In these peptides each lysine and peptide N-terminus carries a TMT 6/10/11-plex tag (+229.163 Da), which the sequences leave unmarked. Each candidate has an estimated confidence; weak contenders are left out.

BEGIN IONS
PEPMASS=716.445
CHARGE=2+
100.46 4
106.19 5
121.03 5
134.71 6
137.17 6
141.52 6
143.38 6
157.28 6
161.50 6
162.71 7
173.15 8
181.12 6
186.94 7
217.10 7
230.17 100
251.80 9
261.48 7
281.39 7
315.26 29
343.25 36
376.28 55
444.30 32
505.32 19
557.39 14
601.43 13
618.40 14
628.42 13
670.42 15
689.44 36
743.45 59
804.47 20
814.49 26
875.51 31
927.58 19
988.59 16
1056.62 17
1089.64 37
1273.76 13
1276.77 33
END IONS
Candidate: LTLADALEK (99%)
PTMs: only the fixed ones
Share of listed intensity explained: 76%
Bonds covered: 8 of 8
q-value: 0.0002
Assignments:
230.17,whole tag
315.26,a1+
343.25,b1+
376.28,y1+
444.30,b2+
505.32,y2+
557.39,b3+
618.40,y3+
628.42,b4+
689.44,y4+
743.45,b5+
804.47,y5+
814.49,b6+
875.51,y6+
927.58,b7+
988.59,y7+
1056.62,b8+
1089.64,y8+

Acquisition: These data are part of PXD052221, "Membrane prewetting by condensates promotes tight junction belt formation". The sample analysed here came from Canis lupus familiaris. Time-resolved APEX2 proximity proteomics of ZO-1 in MDCK-II cells after a calcium switch, to follow how tight junction composition changes during belt assembly. Samples are compared with the calcium-depleted state (time zero) using TMT10plex labelling. Experimental condition: strain: MDCK-II. Cleaved with trypsin. Tandem mass spectra were obtained on Orbitrap Fusion Lumos.